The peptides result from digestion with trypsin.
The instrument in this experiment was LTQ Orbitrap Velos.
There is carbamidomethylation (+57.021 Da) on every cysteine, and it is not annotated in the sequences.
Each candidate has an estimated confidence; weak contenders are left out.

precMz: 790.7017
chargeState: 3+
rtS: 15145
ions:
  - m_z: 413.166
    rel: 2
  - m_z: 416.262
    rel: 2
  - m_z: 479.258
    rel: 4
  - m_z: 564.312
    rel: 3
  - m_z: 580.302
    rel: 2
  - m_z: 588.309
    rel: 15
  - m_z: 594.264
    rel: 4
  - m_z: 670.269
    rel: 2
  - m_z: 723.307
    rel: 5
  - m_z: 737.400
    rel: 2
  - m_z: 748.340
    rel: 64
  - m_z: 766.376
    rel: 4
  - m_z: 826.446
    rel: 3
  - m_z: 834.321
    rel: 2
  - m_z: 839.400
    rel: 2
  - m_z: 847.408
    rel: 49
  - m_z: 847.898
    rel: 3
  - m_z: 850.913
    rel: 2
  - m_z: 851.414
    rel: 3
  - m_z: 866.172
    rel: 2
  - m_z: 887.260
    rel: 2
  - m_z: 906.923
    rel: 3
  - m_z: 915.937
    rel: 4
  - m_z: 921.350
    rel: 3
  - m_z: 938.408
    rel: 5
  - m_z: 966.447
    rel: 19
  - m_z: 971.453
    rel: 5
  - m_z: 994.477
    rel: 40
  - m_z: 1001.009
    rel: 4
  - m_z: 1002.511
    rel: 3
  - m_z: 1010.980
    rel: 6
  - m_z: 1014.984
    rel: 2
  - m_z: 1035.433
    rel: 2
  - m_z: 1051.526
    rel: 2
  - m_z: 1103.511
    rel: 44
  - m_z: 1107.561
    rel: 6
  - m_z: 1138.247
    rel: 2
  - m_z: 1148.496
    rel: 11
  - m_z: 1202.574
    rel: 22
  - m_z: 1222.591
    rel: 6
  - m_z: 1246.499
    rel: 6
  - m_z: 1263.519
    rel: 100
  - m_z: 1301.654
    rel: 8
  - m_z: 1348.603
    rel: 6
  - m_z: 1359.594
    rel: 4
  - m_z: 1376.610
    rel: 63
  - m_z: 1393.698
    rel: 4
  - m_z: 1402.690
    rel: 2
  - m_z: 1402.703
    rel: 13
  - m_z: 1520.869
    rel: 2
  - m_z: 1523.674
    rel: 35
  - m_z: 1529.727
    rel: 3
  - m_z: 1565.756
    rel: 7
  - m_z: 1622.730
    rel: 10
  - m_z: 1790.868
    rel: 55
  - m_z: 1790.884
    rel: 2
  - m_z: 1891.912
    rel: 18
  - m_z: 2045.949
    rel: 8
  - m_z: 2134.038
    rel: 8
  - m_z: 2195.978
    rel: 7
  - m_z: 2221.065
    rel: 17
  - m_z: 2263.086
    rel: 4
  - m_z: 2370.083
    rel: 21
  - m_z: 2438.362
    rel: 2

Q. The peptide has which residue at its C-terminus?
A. Arginine (R).

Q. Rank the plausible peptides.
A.
1. [Gln->pyro-Glu]-QDVSQEGNHGLDIFVCGDQIR, probability 0.90

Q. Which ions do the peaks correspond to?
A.
413.166 → b4
416.262 → y3
588.309 → y5
670.269 → b6
748.340 → y6
847.408 → y7
850.913 → y15^2+
851.414 → y15^2+ M+1
906.923 → y16-17^2+
994.477 → y8
1107.561 → y9
1148.496 → b11
1222.591 → y10
1246.499 → b12-17
1263.519 → b12
1376.610 → b13
1523.674 → b14
1622.730 → b15
2195.978 → b20
2370.083 → precursor

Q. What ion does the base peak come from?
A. The peak at m/z 1263.519 is the ion b12, which here means the first 12 residues (QDVSQEGNHGLD), charge 1+.

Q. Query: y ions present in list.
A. y3, y5, y6, y7, y8, y9, y10 and y15.

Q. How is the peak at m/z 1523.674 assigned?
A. Ion: b14. m/z: 1523.674. Corresponds to the first 14 residues (QDVSQEGNHGLDIF), charge 1+.

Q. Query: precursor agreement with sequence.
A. The calculated value is m/z 790.6975, and the resulting error is +5.3 ppm.